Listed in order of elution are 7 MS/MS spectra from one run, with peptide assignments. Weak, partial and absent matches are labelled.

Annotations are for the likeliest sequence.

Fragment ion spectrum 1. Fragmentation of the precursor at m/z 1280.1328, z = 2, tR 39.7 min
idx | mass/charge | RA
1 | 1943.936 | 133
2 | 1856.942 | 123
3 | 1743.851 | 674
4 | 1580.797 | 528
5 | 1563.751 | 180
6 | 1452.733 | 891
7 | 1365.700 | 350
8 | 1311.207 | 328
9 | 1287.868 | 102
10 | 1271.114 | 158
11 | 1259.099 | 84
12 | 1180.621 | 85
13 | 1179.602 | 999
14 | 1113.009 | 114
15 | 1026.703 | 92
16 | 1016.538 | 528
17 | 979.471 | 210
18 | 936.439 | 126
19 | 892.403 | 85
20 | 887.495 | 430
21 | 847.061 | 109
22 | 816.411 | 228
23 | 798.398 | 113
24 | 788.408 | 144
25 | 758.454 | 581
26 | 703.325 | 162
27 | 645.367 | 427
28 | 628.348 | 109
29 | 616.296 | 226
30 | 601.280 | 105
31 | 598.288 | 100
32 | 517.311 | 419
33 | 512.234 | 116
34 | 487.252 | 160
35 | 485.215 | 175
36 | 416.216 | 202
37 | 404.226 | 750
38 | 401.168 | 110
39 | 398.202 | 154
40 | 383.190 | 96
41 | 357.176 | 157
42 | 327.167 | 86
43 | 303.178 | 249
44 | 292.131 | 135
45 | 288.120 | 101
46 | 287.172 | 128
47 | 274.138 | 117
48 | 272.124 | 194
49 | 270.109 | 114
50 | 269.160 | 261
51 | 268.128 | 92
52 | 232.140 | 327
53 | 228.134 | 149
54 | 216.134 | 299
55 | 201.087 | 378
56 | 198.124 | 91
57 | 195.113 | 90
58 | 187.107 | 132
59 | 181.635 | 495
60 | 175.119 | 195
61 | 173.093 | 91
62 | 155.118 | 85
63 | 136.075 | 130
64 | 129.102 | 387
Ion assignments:
136.075,imm Y
173.093,int(TA)
175.119,y(1)+
198.124,b(2)-H2O+
201.087,int(AE)
216.134,b(2)+
232.140,y(2)+
269.160,b(3)-H2O+
270.109,int(AES-H2O)
272.124,int(AEA)
274.138,int(SK[Carboxymethyl])
287.172,b(3)+
288.120,int(AES)
292.131,int(YQ)
303.178,y(3)+
398.202,b(4)-H2O+
401.168,int(AEAE)
404.226,y(4)+
416.216,b(4)+
487.252,b(5)+
517.311,y(5)+
598.288,b(6)-H2O+
616.296,b(6)+
628.348,y(6)-NH3+
645.367,y(6)+
703.325,b(7)+
758.454,y(7)+
798.398,b(8)-H2O+
816.411,b(8)+
887.495,y(8)+
892.403,b(15)-H2O++
979.471,b(9)+
1016.538,y(9)+
1179.602,y(10)+
1271.114,prec-H2O++
1365.700,y(11)+
1452.733,y(12)+
1563.751,y(13)-NH3+
1580.797,y(13)+
1743.851,y(14)+
1856.942,y(15)+
Best hit: SKAEAESLYQSK[Carboxymethyl]YEELQITAGR
Conf.: favoured, 75%
Runners-up: other - outside chance, 25%

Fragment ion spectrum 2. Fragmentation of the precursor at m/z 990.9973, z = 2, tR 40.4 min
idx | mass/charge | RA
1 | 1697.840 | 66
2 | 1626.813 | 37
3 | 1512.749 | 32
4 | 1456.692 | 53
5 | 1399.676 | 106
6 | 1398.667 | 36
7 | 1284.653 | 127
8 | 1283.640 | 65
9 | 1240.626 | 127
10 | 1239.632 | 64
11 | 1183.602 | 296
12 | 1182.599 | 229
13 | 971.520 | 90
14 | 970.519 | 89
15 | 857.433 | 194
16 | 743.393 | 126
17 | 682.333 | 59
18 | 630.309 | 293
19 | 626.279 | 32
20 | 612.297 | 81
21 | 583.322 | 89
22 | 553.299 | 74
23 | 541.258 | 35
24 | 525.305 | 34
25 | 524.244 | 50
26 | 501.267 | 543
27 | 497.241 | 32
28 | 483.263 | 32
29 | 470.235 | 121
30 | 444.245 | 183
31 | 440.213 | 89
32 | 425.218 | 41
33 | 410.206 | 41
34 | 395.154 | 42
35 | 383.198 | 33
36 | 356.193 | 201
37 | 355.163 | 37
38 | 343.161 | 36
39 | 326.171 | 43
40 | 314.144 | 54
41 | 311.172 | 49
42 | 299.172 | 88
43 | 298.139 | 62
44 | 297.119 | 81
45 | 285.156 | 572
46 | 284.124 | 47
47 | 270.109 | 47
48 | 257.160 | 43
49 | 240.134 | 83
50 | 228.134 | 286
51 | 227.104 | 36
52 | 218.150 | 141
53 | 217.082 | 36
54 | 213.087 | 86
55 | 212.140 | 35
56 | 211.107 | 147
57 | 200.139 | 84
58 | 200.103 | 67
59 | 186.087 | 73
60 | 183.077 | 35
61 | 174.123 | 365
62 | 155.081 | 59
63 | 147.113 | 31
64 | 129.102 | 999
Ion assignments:
129.102,a(1)+
147.113,y(1)+
155.081,int(GP)
186.087,int(AN)
200.103,int(QA)
200.139,y(2)-H2O+
213.087,int(PD)
217.082,int(DT)
218.150,y(2)+
227.104,int(PE)
228.134,int(NL)
257.160,a(2)+
284.124,int(EGP)
285.156,b(2)+
298.139,int(PEA)
299.172,int(ANL)
314.144,int(QAN)
326.171,int(PDI)
343.161,int(NLD)
355.163,int(GPEA)
356.193,b(3)+
440.213,int(PDIN)
444.245,y(4)+
470.235,b(4)+
501.267,y(5)+
553.299,int(PDINI)
583.322,b(5)+
612.297,y(6)-H2O+
630.309,y(6)+
743.393,y(7)+
857.433,y(8)+
970.519,y(9)+
971.520,y(9)+ 13C
1182.599,y(11)+
1183.602,y(11)+ 13C
1283.640,y(12)+
1398.667,y(13)+
Best hit: [Carbamidomethyl]-VQANLDTPDINIEGPEAK
Conf.: favoured, 70%
Runners-up: other - outside chance, 30%

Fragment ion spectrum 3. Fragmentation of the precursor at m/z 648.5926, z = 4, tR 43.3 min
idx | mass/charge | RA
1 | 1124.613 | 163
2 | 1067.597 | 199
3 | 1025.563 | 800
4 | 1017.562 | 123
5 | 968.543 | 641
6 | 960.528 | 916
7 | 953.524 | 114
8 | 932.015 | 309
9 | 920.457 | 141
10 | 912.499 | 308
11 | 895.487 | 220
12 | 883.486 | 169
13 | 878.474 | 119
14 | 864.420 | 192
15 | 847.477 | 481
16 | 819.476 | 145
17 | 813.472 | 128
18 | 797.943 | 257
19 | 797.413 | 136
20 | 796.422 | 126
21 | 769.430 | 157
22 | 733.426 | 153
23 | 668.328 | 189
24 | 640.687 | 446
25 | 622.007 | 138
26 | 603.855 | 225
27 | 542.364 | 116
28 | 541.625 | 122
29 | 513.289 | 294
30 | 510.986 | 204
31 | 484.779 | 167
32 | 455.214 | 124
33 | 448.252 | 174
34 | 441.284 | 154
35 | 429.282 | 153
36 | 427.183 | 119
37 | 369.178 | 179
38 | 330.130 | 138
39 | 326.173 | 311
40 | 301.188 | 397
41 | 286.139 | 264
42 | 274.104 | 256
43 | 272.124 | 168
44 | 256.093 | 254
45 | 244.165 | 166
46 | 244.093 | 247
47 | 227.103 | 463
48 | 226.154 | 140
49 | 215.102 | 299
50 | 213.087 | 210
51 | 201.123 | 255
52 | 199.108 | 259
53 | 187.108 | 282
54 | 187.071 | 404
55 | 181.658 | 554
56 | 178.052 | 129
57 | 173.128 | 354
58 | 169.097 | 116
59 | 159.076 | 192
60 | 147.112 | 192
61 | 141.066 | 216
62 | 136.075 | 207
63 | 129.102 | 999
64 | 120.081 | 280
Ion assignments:
129.102,y(1)-H2O+
147.112,y(1)+
159.076,a(2)+
187.071,b(2)+
226.154,y(2)-H2O+
244.093,int(EGG)
244.165,y(2)+
256.093,int(DAS-H2O)
274.104,int(DAS)
286.139,b(3)+
301.188,y(3)+
326.173,int(PEV)
330.130,int(DVD)
429.282,y(4)+
455.214,int(PEVE)
513.289,y(9)++
542.364,y(5)+
640.687,y(18)+++
733.426,y(14)++
797.943,y(15)++
813.472,y(7)+
847.477,y(16)++
960.528,y(18)++
1025.563,y(9)+
1124.613,y(10)+
Best hit: ADVDASLPEVEGGVKVPDVD[Carbamidomethyl]IKGPK
Conf.: uncertain, 50%
Runners-up: ADVDASLPEVEGGVKVPD[Carbamidomethyl]VDIKGPK - outside chance, 10%; ADVDASLPEVEGGVK[Carbamidomethyl]VPDVDIKGPK - outside chance, 5%; other - outside chance, 35%
These differ only in where the modification sits.

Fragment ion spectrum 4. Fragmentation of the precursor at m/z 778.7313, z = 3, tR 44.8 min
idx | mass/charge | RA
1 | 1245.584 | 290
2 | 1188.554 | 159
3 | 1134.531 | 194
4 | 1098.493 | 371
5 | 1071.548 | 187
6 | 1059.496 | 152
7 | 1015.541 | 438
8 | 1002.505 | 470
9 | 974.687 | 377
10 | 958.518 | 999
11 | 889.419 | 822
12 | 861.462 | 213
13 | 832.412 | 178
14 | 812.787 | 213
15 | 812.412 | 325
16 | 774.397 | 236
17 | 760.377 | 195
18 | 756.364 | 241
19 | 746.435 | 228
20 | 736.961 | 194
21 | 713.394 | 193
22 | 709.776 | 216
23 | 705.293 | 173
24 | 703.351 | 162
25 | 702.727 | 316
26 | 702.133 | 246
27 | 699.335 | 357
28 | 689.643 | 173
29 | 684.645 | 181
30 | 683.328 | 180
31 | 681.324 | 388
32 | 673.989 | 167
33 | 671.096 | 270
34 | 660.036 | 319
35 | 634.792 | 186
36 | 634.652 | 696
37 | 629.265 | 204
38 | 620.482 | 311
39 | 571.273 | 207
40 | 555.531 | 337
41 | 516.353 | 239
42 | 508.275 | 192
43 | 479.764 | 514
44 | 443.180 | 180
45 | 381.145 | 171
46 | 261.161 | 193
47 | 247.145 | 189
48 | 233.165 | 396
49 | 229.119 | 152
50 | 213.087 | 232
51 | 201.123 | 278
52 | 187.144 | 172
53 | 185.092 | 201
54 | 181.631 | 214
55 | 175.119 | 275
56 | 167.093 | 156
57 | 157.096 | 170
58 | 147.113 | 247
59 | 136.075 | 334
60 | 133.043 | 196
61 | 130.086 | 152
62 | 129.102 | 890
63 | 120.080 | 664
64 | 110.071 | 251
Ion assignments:
110.071,imm H
120.080,imm F
129.102,y(1)-H2O+
130.086,y(1)-NH3+
133.043,imm C(cam)
147.113,y(1)+
233.165,a(2)+
261.161,b(2)+
443.180,int(PDTE)
479.764,y(8)++
516.353,y(4)+
571.273,int(PDTEK)
703.351,b(5)+
746.435,y(6)+
774.397,b(6)+
861.462,y(7)+
889.419,b(7)+
958.518,y(8)+
1002.505,b(8)+
1245.584,b(10)-H2O+
Best hit: LFTFH[Carbamidomethyl]ADIC[Carbamidomethyl]TLPDTEKQIK
Conf.: favoured, 70%
Runners-up: other - outside chance, 30%

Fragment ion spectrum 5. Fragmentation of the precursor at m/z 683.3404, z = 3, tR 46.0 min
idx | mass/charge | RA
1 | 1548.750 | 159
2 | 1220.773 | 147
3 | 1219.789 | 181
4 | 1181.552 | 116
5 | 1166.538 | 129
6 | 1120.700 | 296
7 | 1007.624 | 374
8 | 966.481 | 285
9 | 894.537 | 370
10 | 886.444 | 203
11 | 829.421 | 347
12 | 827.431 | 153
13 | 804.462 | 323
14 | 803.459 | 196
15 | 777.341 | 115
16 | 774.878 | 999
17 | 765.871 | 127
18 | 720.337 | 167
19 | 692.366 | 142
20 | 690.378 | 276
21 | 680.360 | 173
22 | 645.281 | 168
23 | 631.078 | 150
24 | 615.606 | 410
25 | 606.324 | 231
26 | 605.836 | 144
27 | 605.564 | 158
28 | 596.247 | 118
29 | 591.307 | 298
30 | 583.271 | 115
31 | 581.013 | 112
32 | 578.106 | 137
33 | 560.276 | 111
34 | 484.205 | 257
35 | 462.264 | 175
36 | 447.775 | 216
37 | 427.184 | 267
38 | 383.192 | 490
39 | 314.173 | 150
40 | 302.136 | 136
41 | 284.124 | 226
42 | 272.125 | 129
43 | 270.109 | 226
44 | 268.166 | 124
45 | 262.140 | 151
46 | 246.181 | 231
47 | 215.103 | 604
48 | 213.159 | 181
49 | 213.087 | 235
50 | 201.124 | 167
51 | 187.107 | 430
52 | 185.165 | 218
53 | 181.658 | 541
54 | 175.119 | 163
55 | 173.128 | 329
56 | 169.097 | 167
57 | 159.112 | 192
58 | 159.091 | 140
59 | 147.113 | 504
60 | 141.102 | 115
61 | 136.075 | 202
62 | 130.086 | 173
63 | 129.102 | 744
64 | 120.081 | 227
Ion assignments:
129.102,y(1)-H2O+
130.086,y(1)-NH3+
147.113,y(1)+
159.091,imm W
187.107,a(2)+
215.103,b(2)+
270.109,int(GPD)
284.124,int(DVS-H2O)
302.136,int(DVS)
314.173,b(3)+
383.192,b(4)-H2O+
484.205,int(PDVD[Carbamidomethyl])
583.271,int(PDVD[Carbamidomethyl]V)
720.337,int(PDVD[Carbamidomethyl]VH)
765.871,y(13)-H2O++
774.878,y(13)++
829.421,y(7)+
966.481,y(8)+
1548.750,y(13)+
Best hit: VDVSVPDVD[Carbamidomethyl]VHGPDWNLK
Conf.: outside chance, 15%
Runners-up: VDVSVPD[Carbamidomethyl]VDVHGPDWNLK - outside chance, 10%; VDVSVPDVDVHGPD[Carbamidomethyl]WNLK - outside chance, 10%; other - favoured, 65%
These differ only in where the modification sits.

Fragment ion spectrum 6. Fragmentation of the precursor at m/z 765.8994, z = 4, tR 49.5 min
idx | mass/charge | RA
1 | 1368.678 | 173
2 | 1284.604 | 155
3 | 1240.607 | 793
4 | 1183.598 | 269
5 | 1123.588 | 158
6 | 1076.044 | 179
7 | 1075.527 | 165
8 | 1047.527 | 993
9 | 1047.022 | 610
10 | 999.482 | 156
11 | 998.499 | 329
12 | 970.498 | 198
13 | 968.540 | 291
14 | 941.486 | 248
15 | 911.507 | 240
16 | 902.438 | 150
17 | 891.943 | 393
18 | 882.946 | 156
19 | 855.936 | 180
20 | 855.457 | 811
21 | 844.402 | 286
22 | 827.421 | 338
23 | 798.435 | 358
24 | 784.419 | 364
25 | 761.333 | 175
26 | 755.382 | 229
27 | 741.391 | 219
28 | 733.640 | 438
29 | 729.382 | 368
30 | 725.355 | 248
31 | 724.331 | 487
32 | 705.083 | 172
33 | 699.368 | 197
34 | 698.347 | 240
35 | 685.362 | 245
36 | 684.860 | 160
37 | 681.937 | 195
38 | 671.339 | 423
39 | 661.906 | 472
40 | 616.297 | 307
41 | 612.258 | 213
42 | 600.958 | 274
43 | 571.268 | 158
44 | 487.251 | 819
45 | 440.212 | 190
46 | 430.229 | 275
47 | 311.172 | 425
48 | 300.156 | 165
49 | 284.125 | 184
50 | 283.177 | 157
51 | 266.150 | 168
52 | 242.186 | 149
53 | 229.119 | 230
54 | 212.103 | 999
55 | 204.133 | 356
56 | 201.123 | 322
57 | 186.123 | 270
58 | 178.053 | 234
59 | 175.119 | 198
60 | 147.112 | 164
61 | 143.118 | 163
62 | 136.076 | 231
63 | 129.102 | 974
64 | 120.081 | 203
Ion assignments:
129.102,a(1)+
147.112,y(1)+
186.123,y(2)-H2O+
201.123,int(DL-CO)
204.133,y(2)+
212.103,int(PN)
229.119,int(DL)
242.186,int(LK)
283.177,int(KGP)
284.125,int(GPE)
300.156,int(DLA)
311.172,int(PNV)
430.229,y(4)+
440.212,b(4)-NH3+
487.251,y(5)+
612.258,int(PNVEGD)
616.297,y(6)+
671.339,b(6)+
684.860,y(13)++
685.362,y(13)++ 13C
698.347,y(20)+++
729.382,y(7)+
741.391,y(14)++
784.419,b(7)+
827.421,y(16)++
844.402,y(8)+
855.457,b(8)+
882.946,y(17)-H2O++
891.943,y(17)++
941.486,y(18)++
968.540,b(9)+
998.499,y(19)++
1047.022,y(20)++
1047.527,y(20)++ 13C
1183.598,y(11)+
1240.607,y(12)+
1368.678,y(13)+
Best hit: [Carbamidomethyl]-VKGDVDLALPNVEGDLKGPEIDIEGPEGK
Conf.: outside chance, 30%
Runners-up: VKGD[Carbamidomethyl]VDLALPNVEGDLKGPEIDIEGPEGK - outside chance, 20%; VKGDVD[Carbamidomethyl]LALPNVEGDLKGPEIDIEGPEGK - outside chance, 15%; VK[Carbamidomethyl]GDVDLALPNVEGDLKGPEIDIEGPEGK - outside chance, 10%; other - outside chance, 25%
These differ only in where the modification sits.

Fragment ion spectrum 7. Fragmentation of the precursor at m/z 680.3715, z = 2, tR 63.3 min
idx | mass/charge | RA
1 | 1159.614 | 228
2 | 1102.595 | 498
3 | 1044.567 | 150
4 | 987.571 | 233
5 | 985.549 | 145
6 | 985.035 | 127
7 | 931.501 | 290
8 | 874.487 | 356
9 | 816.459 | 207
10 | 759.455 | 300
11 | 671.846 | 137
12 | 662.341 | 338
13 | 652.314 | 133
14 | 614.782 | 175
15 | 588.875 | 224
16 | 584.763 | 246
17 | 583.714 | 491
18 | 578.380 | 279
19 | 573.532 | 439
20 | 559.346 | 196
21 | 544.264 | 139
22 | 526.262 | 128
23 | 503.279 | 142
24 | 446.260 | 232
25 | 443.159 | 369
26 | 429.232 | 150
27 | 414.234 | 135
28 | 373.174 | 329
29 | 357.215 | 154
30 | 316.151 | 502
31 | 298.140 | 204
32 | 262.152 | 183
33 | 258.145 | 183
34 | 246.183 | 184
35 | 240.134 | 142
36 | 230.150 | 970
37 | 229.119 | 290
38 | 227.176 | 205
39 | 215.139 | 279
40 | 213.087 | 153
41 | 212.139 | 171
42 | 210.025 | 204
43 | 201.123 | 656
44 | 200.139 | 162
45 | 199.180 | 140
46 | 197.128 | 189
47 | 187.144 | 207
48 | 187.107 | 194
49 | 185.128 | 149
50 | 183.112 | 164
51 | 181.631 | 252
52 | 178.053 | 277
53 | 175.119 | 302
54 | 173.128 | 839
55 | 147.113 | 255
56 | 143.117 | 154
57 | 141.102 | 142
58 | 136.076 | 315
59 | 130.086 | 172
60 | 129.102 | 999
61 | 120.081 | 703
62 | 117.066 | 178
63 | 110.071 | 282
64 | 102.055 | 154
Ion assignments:
102.055,imm E
117.066,a(1)+
129.102,y(1)-H2O+
130.086,y(1)-NH3+
147.113,y(1)+
230.150,a(2)+
240.134,b(2)-H2O+
246.183,y(2)+
258.145,b(2)+
298.140,int(LDS-H2O)
316.151,int(LDS)
357.215,y(3)-H2O+
373.174,b(3)+
429.232,y(4)-NH3+
446.260,y(4)+
559.346,y(5)+
759.455,y(7)+
874.487,y(8)+
987.571,y(9)+
1102.595,y(10)+
Best hit: [Carbamidomethyl]-SLDLDSIIAEVK
Conf.: uncertain, 50%
Runners-up: SLD[Carbamidomethyl]LDSIIAEVK - outside chance, 15%; other - outside chance, 35%
These differ only in where the modification sits.

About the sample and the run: The sample is from Mus musculus. Proteolytic enzyme: trypsin. These are HCD spectra acquired on Orbitrap Eclipse.